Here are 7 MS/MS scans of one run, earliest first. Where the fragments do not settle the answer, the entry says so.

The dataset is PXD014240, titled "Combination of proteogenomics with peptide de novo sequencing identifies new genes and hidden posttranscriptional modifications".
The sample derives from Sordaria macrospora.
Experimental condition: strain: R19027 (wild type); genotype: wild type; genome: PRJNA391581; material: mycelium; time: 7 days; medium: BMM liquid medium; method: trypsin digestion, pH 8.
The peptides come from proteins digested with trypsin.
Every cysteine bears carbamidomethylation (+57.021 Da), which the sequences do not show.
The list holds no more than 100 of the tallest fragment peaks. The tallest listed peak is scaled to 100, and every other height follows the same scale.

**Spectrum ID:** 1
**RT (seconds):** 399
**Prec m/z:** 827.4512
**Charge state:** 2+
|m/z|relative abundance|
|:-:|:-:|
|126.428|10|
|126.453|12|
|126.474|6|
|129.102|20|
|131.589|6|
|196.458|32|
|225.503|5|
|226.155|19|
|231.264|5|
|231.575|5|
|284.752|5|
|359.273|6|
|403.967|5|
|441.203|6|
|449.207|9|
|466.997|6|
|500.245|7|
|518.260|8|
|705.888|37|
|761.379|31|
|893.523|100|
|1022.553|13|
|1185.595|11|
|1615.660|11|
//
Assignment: DKPKYEPPPKPTTR
Est. probability: 0.60
Annotated peaks: int. KP at 226.155; b9-NH3(2+) at 518.260; y12(2+) at 705.888; b6 at 761.379; y8 at 893.523; y9 at 1022.553

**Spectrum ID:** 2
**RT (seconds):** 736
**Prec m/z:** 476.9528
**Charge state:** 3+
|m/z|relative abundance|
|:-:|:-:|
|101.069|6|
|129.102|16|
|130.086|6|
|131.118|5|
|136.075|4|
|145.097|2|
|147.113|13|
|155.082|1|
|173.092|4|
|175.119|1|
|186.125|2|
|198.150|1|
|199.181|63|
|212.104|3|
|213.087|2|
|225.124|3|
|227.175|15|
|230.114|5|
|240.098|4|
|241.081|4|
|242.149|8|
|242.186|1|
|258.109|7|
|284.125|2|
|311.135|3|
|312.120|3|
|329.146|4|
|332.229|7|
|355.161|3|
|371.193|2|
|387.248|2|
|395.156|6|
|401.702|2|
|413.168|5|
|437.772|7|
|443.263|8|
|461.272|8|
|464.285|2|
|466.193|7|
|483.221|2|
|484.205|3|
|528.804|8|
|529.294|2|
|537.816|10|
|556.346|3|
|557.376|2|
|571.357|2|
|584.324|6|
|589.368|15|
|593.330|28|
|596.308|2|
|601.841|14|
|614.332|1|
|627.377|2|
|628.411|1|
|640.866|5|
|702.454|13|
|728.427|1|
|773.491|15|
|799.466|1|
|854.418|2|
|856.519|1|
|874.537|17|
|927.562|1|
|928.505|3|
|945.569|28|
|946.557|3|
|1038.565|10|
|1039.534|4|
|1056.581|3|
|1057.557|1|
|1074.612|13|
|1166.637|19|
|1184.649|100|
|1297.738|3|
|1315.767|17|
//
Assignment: LLQEATAIKEGKK
Est. probability: 0.99
Share of listed intensity explained: 62%
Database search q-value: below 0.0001
Order not fixed by the main ion series: G11-K12
Annotated peaks: y1-H2O at 129.102; y1-NH3 at 130.086; int. AT-CO at 145.097; y1 at 147.113; int. AT-H2O at 155.082; int. AT at 173.092; int. GK at 186.125; a2 at 199.181; b2 at 227.175; int. QE-CO at 230.114; int. QE-H2O at 240.098; int. LQ at 242.149; int. IK at 242.186; int. QE at 258.109; int. QEA-H2O at 311.135; int. QEA at 329.146; y3 at 332.229; int. LQE at 371.193; y7(2+) at 387.248; y8(2+) at 437.772; y4-H2O at 443.263; y4 at 461.272; y9-H2O(2+) at 464.285; y10-H2O(2+) at 528.804; y10-NH3(2+) at 529.294; y10(2+) at 537.816; y5-H2O at 571.357; y5 at 589.368; y11-NH3(2+) at 593.330; y11(2+) at 601.841; y6 at 702.454; y7 at 773.491; y8-H2O at 856.519; y8 at 874.537; y9-H2O at 927.562; y9 at 945.569; y10 at 1074.612; y12-H2O at 1297.738; y12 at 1315.767

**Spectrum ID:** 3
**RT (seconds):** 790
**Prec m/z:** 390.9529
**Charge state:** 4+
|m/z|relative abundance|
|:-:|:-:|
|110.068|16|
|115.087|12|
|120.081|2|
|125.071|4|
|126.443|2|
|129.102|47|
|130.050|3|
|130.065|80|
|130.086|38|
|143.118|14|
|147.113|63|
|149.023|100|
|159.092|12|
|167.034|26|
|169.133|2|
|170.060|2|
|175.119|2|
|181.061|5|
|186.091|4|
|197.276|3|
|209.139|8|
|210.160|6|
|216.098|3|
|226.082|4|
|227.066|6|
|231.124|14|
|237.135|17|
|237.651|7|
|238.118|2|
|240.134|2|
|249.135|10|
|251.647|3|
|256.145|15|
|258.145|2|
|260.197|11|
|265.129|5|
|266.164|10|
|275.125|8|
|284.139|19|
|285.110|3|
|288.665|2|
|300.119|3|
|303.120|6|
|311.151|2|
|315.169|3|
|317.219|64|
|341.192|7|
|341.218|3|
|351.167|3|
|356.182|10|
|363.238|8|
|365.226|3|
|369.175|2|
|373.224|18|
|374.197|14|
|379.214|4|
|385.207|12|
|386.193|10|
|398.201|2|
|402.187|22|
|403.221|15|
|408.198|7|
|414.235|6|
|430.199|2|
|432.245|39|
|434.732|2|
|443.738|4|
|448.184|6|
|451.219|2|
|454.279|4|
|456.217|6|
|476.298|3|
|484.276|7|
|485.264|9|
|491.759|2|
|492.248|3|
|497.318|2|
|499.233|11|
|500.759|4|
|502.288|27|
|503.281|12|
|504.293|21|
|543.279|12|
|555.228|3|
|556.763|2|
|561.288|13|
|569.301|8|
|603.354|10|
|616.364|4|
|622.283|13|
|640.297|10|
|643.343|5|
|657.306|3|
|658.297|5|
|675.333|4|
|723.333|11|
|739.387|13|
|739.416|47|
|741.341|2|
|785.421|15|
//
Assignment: KHHVPWTNEDGLK
Est. probability: 0.99
Share of listed intensity explained: 40%
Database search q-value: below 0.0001
Order not fixed by the main ion series: K1-H2, P5-W6
Annotated peaks: b2-NH3(2+) at 125.071; y1-H2O at 129.102; y1-NH3 at 130.086; y1 at 147.113; immonium W at 159.092; b2-NH3 at 249.135; b4(2+) at 251.647; y2 at 260.197; b2 at 266.164; y3 at 317.219; b3-H2O at 385.207; b3-NH3 at 386.193; b3 at 403.221; y4-H2O at 414.235; y4 at 432.245; b7-H2O(2+) at 434.732; b7(2+) at 443.738; b4-H2O at 484.276; b4-NH3 at 485.264; b8-H2O(2+) at 491.759; b8-NH3(2+) at 492.248; int. PWTN at 499.233; b8(2+) at 500.759; b4 at 502.288; y5-H2O at 543.279; b9-NH3(2+) at 556.763; y5 at 561.288; y6 at 675.333; b6 at 785.421
Probable co-eluting peptide: RYAIVIDHGK (3+, m/z 391.22): y3 at 341.192; y4 at 456.217; b4 at 504.293; y5 at 569.301

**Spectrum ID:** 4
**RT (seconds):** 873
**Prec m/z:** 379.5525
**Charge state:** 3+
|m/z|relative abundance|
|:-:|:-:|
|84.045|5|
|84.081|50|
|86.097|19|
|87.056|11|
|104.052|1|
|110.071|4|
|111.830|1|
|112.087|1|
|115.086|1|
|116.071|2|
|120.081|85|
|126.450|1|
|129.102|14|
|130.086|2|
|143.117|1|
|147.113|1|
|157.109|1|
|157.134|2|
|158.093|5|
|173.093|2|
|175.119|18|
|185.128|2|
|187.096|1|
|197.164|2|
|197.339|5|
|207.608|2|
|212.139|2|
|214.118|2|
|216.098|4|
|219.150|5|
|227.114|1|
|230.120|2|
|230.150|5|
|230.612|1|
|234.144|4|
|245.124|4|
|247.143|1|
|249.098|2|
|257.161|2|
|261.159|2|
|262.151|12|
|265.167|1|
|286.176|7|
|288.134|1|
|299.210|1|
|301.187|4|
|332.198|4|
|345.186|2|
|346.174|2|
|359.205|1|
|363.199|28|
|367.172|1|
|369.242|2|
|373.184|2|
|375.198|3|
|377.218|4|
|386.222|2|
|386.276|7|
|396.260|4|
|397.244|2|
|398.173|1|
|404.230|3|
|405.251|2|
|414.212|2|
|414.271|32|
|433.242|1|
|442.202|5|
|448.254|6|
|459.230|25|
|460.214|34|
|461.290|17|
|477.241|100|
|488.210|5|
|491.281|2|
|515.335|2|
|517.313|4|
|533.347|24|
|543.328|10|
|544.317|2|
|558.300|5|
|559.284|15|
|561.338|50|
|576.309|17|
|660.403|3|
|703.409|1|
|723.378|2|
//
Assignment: KTAIFVNTSR
Est. probability: 0.99
Share of listed intensity explained: 83%
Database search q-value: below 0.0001
Order not fixed by the main ion series: K1-T2
Annotated peaks: immonium K-NH3 at 84.081; immonium L/I at 86.097; immonium N at 87.056; immonium R-NH3 at 112.087; immonium F at 120.081; y1-H2O at 157.109; int. AI-CO at 157.134; y1-NH3 at 158.093; int. TA at 173.093; y1 at 175.119; int. AI at 185.128; b2-H2O at 212.139; int. VN at 214.118; int. NT at 216.098; int. FV-CO at 219.150; y4-H2O(2+) at 230.120; b2 at 230.150; y4-NH3(2+) at 230.612; y2-NH3 at 245.124; int. FV at 247.143; int. IF at 261.159; y2 at 262.151; int. TAI at 286.176; b3 at 301.187; int. AIF at 332.198; y3-H2O at 345.186; y3-NH3 at 346.174; y3 at 363.199; a4 at 386.276; b4-H2O at 396.260; b4-NH3 at 397.244; b4 at 414.271; int. TAIF at 433.242; y4-H2O at 459.230; y4-NH3 at 460.214; y4 at 477.241; a5 at 533.347; b5-H2O at 543.328; b5-NH3 at 544.317; y5-H2O at 558.300; y5-NH3 at 559.284; b5 at 561.338; y5 at 576.309; b6 at 660.403; y6 at 723.378

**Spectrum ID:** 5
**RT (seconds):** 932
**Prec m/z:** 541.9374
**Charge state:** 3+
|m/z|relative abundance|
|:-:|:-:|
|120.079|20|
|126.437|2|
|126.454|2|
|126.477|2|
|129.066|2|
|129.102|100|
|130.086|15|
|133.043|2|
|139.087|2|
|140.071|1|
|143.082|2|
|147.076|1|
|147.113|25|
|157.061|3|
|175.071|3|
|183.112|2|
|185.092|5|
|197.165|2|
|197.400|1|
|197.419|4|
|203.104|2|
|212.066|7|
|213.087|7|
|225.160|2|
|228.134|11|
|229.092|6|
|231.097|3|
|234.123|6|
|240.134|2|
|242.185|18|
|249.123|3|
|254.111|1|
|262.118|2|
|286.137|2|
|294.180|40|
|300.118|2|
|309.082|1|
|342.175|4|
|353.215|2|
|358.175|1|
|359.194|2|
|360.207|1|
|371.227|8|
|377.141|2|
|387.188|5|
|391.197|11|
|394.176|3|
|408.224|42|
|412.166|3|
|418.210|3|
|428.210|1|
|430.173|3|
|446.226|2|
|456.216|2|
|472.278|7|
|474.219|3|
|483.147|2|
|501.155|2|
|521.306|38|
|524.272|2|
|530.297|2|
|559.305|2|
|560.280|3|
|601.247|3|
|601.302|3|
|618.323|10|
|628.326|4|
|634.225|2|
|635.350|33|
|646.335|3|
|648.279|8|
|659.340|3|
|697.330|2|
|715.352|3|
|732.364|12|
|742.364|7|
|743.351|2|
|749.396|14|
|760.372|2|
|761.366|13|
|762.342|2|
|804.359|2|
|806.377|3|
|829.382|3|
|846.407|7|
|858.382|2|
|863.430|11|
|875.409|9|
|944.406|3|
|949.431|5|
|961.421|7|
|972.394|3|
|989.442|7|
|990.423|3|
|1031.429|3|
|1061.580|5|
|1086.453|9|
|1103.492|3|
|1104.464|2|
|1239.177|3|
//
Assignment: LKETSSDNNNLNFK
Est. probability: 0.98
Share of listed intensity explained: 75%
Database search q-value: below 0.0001
Order not fixed by the main ion series: L1-K2
Annotated peaks: immonium F at 120.079; y1-H2O at 129.102; y1-NH3 at 130.086; int. SS-CO at 147.076; y1 at 147.113; int. SS-H2O at 157.061; int. SS at 175.071; int. ET-CO at 203.104; int. ET-H2O at 213.087; b2-NH3 at 225.160; int. NL at 228.134; int. NN at 229.092; int. ET at 231.097; int. NF-CO at 234.123; b2 at 242.185; int. NF at 262.118; y2 at 294.180; int. NNL at 342.175; b3-H2O at 353.215; int. KET at 359.194; b3 at 371.227; y3-NH3 at 391.197; y3 at 408.224; int. KETS at 446.226; int. NNNL at 456.216; b4 at 472.278; y4 at 521.306; b5 at 559.305; y5-NH3 at 618.323; b6-H2O at 628.326; y5 at 635.350; b6 at 646.335; y6-NH3 at 732.364; b7-H2O at 743.351; y6 at 749.396; b7 at 761.366; y7-NH3 at 846.407; b8-NH3 at 858.382; y7 at 863.430; b8 at 875.409; b9 at 989.442; b10 at 1103.492

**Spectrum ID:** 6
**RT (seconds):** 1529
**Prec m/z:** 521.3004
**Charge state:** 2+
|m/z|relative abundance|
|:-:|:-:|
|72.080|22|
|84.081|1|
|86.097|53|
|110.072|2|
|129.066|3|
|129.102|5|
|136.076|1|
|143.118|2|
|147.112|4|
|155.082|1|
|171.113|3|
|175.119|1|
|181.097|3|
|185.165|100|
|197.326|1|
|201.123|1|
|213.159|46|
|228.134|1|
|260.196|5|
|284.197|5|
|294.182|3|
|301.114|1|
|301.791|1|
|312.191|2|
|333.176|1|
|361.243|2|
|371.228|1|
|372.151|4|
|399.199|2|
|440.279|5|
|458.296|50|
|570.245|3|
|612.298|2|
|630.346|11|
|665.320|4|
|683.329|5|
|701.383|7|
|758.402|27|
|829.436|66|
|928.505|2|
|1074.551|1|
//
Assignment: LVAGAGDPTLK
Est. probability: 0.99
Share of listed intensity explained: 92%
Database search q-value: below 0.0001
Order not fixed by the main ion series: G6-D7
Annotated peaks: immonium V at 72.080; immonium K-NH3 at 84.081; immonium L/I at 86.097; int. AG at 129.066; y1-H2O at 129.102; int. VA-CO at 143.118; y1 at 147.112; int. VA at 171.113; a2 at 185.165; b2 at 213.159; int. VAG at 228.134; y2 at 260.196; b3 at 284.197; int. PTL-H2O at 294.182; int. GAGD at 301.114; int. PTL at 312.191; y3 at 361.243; y4 at 458.296; y6 at 630.346; y7 at 701.383; y8 at 758.402; y9 at 829.436; y10 at 928.505

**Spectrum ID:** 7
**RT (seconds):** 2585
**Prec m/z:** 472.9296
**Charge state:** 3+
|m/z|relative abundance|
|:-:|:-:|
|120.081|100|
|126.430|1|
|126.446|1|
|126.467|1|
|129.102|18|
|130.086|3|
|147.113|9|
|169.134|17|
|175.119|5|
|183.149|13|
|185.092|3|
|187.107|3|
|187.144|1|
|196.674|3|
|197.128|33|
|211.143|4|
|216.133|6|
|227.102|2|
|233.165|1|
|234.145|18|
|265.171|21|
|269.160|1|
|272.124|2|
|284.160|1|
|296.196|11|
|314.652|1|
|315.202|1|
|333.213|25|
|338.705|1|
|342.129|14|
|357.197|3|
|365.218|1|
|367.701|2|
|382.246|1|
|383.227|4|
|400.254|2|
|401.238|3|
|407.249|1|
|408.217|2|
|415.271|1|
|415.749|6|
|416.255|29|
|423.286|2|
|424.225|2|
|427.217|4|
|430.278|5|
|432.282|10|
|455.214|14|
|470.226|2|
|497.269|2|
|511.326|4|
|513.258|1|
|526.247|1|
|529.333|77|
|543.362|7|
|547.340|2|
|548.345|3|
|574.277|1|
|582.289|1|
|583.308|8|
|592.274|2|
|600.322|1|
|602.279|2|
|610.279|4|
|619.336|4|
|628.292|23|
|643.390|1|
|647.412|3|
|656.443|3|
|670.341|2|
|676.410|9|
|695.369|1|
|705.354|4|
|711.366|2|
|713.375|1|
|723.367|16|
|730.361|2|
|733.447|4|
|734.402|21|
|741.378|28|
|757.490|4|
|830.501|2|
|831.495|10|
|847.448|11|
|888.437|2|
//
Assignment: ASKPEDLFPVVSK
Est. probability: 0.99
Share of listed intensity explained: 69%
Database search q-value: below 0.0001
Order not fixed by the main ion series: A1-D6
Annotated peaks: immonium F at 120.081; y1-H2O at 129.102; y1-NH3 at 130.086; y1 at 147.113; int. PV-CO at 169.134; int. VS at 187.107; int. PV at 197.128; y2-H2O at 216.133; int. PE at 227.102; y2 at 234.145; y5(2+) at 265.171; b3-H2O at 269.160; int. PVV at 296.196; b6(2+) at 314.652; y3-H2O at 315.202; y3 at 333.213; y6(2+) at 338.705; int. PED at 342.129; int. PVVS at 383.227; y4 at 432.282; int. PEDL at 455.214; int. KPED at 470.226; y5-H2O at 511.326; y5 at 529.333; int. PEDLF at 602.279; b6-H2O at 610.279; b6 at 628.292; b7-H2O at 723.367; b7 at 741.378; b8 at 888.437